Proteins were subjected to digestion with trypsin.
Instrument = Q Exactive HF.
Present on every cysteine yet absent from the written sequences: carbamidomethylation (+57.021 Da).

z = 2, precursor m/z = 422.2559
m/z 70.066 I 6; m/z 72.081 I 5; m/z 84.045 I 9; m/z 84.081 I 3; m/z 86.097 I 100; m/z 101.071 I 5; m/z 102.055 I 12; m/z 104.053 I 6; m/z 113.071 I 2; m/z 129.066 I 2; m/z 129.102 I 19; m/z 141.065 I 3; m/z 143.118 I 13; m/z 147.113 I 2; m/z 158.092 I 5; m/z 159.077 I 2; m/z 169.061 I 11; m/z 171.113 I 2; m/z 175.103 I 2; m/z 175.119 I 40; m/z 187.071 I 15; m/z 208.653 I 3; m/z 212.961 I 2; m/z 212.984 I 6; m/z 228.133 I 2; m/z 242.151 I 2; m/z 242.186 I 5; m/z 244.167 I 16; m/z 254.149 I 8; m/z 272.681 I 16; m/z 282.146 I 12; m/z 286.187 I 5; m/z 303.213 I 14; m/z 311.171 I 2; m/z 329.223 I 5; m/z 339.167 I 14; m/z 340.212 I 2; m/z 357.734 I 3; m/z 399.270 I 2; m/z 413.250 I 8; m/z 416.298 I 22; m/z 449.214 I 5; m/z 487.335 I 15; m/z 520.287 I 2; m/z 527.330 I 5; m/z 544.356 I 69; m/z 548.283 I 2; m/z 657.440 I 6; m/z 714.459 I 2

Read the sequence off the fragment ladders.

Neutral mass 842.497 Da (precursor m/z 422.2559, 2+).

The y series is read from the C-terminus and starts from water plus a proton (19.018):
y1 175.119: +156.101 = R
y2 303.213: +128.094 = K
y3 416.298: +113.085 = L/I
y4 487.335: +71.037 = A
y5 544.356: +57.021 = G
y6 657.440: +113.084 = L/I
y7 714.459: +57.019 = G
Step from the final y ion to the whole peptide (MH+): 129.05 = E

The assignment is EGLGALKR, and calculation gives its mass as 842.497 Da. The ladders do not distinguish L from I.

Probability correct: 99%
Fragment matches: E-H2O immonium = 84.045, K-NH3 immonium = 84.081, L/I immonium = 86.097, int(GA-CO) = 101.071, a1 = 102.055, int(GA) = 129.066, int(GL-CO) = 143.118, y1-NH3 = 158.092, a2 = 159.077, b2-H2O = 169.061, int(GL) = 171.113, y1 = 175.119, b2 = 187.071, int(GLG) = 228.133, int(LGA) = 242.151, int(LK) = 242.186, y5++ = 272.681, b3-H2O = 282.146, y2-NH3 = 286.187, y2 = 303.213, y6++ = 329.223, b4-H2O = 339.167, y7++ = 357.734, y3-NH3 = 399.270, precursor-H2O++ = 413.250, y3 = 416.298, y4 = 487.335, y5-NH3 = 527.330, y5 = 544.356, y6 = 657.440, y7 = 714.459